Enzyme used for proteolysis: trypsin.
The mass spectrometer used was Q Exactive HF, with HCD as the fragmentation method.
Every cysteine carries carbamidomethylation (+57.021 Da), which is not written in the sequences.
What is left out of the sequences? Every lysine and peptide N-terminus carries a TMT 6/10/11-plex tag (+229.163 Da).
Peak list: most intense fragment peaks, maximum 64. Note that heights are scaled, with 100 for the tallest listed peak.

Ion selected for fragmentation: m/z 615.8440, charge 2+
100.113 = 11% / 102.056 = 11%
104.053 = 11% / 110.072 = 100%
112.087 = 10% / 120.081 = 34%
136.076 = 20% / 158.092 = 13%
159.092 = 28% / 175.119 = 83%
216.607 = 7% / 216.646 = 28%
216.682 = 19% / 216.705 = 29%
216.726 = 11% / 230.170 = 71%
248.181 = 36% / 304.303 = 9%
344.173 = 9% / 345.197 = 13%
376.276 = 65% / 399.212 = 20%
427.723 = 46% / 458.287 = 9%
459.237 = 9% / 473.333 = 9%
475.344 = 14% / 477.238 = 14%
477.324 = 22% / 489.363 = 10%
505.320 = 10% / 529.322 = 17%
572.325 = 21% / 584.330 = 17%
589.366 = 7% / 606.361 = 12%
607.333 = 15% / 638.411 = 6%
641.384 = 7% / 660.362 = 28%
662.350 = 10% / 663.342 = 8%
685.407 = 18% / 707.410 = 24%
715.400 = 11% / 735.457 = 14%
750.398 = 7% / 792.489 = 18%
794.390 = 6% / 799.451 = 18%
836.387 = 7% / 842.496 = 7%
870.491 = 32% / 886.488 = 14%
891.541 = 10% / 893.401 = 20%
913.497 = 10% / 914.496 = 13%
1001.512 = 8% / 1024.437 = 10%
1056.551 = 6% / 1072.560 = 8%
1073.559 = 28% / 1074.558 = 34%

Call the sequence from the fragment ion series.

The precursor, m/z 615.8440 with charge state 2+, has neutral mass 1229.673 Da.

b series, reading in from the N-terminus, initial value a proton (1.007):
b1 345.197: +344.190 = D with the terminal +229.16
b2 459.237: +114.040 = N
b3 572.325: +113.088 = L/I
b4 685.407: +113.082 = L/I
b5 799.451: +114.044 = N
b6 870.491: +71.040 = A
Going from the last b ion to the whole peptide (MH+ minus water): 342.18 = perhaps R + W (order unknown)

Putting the steps together: DNLLNA[gap 342.18]. This is not a full sequence. L is written for L/I.

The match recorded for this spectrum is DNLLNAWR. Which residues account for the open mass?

WR weighs 342.180, for the gap of 342.18.
Total: 1229.672 Da calculated, 1229.673 Da from the precursor.

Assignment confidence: 0.99
Fragment ions: 175.119 = y1; 230.170 = intact tag; 870.491 = b6; 159.092 = imm(W); 572.325 = b3; 799.451 = b5; 685.407 = b4; 607.333 = p-NH3++; 886.488 = y7; 158.092 = y1-NH3; 345.197 = b1; 112.087 = imm(R-NH3); 459.237 = b2; 344.173 = y2-NH3; 842.496 = a6
Probable second peptide in the scan: IDAMHGVVGPYVK (3+, m/z 615.36): 376.276 = y1; 475.344 = y2; 529.322 = b3; 638.411 = y3; 660.362 = b4; 735.457 = y4